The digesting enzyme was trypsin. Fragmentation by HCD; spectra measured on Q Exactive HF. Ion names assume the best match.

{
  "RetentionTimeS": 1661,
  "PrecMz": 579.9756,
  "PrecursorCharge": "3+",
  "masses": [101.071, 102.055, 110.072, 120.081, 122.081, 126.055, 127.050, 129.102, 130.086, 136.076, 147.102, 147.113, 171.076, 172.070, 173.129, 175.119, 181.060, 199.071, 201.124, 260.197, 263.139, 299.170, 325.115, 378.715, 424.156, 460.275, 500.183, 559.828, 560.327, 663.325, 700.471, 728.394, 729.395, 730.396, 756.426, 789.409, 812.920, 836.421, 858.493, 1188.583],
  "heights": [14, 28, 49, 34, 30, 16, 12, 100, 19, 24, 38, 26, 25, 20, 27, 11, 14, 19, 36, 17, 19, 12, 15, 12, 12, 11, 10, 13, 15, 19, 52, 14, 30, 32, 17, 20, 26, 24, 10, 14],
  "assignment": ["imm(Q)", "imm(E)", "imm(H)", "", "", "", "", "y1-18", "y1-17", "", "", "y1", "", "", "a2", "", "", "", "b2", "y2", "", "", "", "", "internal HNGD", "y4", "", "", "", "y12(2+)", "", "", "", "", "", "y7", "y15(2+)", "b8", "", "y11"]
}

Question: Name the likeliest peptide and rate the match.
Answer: {"ISLVHNGDISNQAELK": 0.99}

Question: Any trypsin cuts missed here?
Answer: Zero.

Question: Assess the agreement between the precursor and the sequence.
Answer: The deviation from the calculated m/z of 579.9758 is -0.4 ppm.

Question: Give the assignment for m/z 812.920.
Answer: The ion observed at m/z 812.920 is y15(2+). It represents the last 15 residues (SLVHNGDISNQAELK), charge 2+.